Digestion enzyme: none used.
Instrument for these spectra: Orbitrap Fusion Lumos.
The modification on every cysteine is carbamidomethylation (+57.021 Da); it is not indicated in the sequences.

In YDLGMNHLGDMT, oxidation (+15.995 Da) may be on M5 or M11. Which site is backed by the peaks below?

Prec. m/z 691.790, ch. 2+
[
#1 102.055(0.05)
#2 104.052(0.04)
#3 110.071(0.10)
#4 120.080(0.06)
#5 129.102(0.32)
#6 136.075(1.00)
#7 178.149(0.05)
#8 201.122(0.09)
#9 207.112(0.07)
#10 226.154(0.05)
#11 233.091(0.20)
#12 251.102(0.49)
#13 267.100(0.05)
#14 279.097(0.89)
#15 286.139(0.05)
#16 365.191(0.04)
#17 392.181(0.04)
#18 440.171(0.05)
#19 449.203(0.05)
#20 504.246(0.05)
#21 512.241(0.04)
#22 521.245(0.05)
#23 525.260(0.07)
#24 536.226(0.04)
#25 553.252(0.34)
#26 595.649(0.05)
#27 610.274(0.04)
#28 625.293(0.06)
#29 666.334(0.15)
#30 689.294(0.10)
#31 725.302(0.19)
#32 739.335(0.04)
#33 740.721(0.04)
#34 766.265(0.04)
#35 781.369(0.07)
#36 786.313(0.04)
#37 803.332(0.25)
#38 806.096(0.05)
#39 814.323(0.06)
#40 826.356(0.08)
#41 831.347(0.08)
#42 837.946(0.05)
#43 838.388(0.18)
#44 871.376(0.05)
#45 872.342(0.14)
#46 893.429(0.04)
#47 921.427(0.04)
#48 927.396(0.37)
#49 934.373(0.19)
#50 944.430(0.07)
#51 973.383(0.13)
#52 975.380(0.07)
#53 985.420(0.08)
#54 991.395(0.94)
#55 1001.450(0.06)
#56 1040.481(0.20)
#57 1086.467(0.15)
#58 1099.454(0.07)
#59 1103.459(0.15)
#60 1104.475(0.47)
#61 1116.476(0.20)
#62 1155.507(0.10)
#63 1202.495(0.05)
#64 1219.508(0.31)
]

When tested against y6 at 689.294, y7 at 803.332 and b10 at 1116.476, the placement at M11 holds and the placement at M5 does not. The modification resides on M11; written in full, YDLGMNHLGDM(ox)T.

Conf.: almost certain, 99%
Peak labels: y1-H2O = 102.055; immonium M = 104.052; immonium H = 110.071; immonium Y = 136.075; a2 = 251.102; y2 = 267.100; b2 = 279.097; DLG internal = 286.139; NHL internal = 365.191; b3 = 392.181; GMNH internal = 440.171; b4 = 449.203; y6-CH4SO = 625.293; y6 = 689.294; y7-CH4SO = 739.335; y7-NH3 = 786.313; y7 = 803.332; b7-NH3 = 814.323; b7 = 831.347; b8-NH3 = 927.396; y8 = 934.373; b8 = 944.430; y9-H2O = 973.383; y9 = 991.395; b9 = 1001.450; y10-CH4SO = 1040.481; y10-H2O = 1086.467; b10-NH3 = 1099.454; y10 = 1104.475; b10 = 1116.476; y11-CH4SO = 1155.507; y11 = 1219.508